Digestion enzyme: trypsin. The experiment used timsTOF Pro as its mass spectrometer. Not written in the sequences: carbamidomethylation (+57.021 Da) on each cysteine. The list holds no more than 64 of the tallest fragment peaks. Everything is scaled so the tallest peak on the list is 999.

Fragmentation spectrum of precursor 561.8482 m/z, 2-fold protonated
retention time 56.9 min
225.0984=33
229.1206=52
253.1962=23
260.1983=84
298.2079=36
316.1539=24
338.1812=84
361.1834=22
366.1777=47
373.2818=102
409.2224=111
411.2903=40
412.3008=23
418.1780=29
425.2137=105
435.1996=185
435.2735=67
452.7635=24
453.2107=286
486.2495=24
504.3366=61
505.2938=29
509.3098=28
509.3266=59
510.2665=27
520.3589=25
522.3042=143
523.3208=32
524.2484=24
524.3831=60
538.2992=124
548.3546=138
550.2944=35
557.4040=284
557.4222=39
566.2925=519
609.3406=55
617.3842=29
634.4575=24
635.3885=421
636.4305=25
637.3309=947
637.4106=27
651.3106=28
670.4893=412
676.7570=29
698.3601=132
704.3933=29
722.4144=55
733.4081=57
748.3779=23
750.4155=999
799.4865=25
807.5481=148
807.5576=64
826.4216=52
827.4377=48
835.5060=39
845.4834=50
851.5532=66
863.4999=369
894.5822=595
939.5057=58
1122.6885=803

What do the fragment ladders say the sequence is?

Precursor at m/z 561.8482 and 2+, hence neutral mass 1121.682 Da.

y ions, from the C-terminus, starting at water plus a proton (19.018):
y2 260.1983: +241.1805 = possibly K + L/I (order not shown)
y3 373.2818: +113.0835 = L/I
y5 557.4040: +184.1222 = possibly A + L/I (order not shown)
y6 670.4893: +113.0853 = L/I
y7 807.5481: +137.0588 = H
y8 894.5822: +87.0341 = S
Subtract the last y ion from the whole peptide (MH+): 228.11 = possibly D + L/I, or E + V, or M + P (order not shown)

From a start of one proton (1.007), the b ions read from the N-terminal end:
b2 229.1206: +228.1133 = possibly D + L/I, or E + V (order not shown)
b3 316.1539: +87.0333 = S
b4 453.2107: +137.0568 = H
b5 566.2925: +113.0818 = L/I
b6 637.3309: +71.0384 = A
b7 750.4155: +113.0846 = L/I
b8 863.4999: +113.0844 = L/I
The whole peptide (MH+ - H2O) lies 241.18 above the last b ion, matching possibly K + L/I (order not shown)

These steps get as far as [gap 228.1133]SHLALL[gap 241.1805], leaving the gaps open. Mass does not tell L from I, so L stands for either.

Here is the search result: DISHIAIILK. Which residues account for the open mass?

- DI: calculated 228.111, observed 228.1133
- LK: calculated 241.179, observed 241.1805
Whole peptide: calculated 1121.681 Da, measured 1121.682.

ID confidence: very strong, 99%
Fragment annotation:
m/z 225.0984: int. SH
m/z 229.1206: b2
m/z 260.1983: y2
m/z 316.1539: b3
m/z 338.1812: int. ISH
m/z 373.2818: y3
m/z 409.2224: int. SHIA
m/z 425.2137: a4
m/z 435.1996: b4-18
m/z 435.2735: int. HIAI
m/z 453.2107: b4
m/z 504.3366: y9^2
m/z 538.2992: a5
m/z 557.4040: y5
m/z 566.2925: b5
m/z 609.3406: a6
m/z 637.3309: b6
m/z 670.4893: y6
m/z 750.4155: b7
m/z 807.5481: y7
m/z 835.5060: a8
m/z 845.4834: b8-18
m/z 863.4999: b8
m/z 894.5822: y8
m/z 1122.6885: precursor